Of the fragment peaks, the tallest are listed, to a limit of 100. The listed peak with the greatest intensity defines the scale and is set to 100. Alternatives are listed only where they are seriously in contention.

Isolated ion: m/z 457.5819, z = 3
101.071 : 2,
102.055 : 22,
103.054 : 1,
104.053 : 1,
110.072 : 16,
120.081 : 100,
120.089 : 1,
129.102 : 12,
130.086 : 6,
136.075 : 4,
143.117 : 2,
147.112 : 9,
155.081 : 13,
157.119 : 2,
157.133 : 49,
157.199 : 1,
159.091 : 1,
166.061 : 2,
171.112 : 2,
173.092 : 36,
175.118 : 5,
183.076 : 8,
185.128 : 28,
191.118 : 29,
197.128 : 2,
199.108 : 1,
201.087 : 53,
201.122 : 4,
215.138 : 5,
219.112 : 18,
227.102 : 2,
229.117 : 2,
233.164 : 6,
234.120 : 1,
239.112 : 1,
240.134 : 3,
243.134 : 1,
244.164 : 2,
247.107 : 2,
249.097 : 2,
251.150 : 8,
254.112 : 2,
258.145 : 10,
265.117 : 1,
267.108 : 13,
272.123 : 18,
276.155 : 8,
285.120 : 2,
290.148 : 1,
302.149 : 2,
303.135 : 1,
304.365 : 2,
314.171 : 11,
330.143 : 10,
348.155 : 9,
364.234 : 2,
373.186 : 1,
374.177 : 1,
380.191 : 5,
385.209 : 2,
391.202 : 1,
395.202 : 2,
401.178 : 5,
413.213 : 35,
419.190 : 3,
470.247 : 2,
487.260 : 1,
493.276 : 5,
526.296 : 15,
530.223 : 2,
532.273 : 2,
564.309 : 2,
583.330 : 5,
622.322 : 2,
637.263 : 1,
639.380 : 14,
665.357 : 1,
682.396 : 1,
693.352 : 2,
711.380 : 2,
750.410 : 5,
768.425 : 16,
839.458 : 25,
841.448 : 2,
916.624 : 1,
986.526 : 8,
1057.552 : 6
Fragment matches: 147.112: y1 +K, 276.155: y2 +E, 413.213: y3 +H, 526.296: y4 +I, 639.380: y5 +L, 768.425: y6 +E, 839.458: y7 +A, 986.526: y8 +F, 1057.552: y9 +A, 185.128: b2 +LA, 314.171: b3 +E, 385.209: b4 +A, 532.273: b5 +F, 129.102: y1-H2O, 130.086: y1-NH3, 258.145: y2-H2O, 395.202: y3-H2O, 750.410: y6-H2O, 157.133: a2, 173.092: int AE-CO, 183.076: int AE-H2O, 191.118: int AF-CO, 201.087: int AE, 215.138: int EL-CO, 219.112: int AF, 239.112: int HE-CO, 243.134: int EL, 249.097: int HE-H2O, 251.150: int IH, 254.112: int AEA-H2O, 267.108: int HE, 272.123: int AEA, 290.148: int AFA, 330.143: int EAF-H2O, 348.155: int EAF, 364.234: int LIH, 380.191: int IHE, 419.190: int AEAF, 493.276: int ELIH, 102.055: Imm-E, 110.072: Imm-H, 120.081: Imm-F
Best candidate: LAEAFAELIHEK (prob. 99%)
Chemical formula: C63H99N15O19; Theoretical neutral mass: 1369.7242 Da; Error: -0.2 ppm; Share of listed intensity explained: 86%; Cleavages seen: 10 of 11; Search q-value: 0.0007; Precursor neutral mass: 1369.724 Da

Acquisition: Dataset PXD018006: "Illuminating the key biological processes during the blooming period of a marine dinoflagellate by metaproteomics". The sample comes from Prorocentrum donghaiense. Recorded for this sample: material: cells (field phytoplankton); setting: coastal sea, dinoflagellate bloom area; extract: tryptic peptides, high-pH reversed-phase fraction. The proteins were cleaved with trypsin. Instrument: Q Exactive HF, HCD.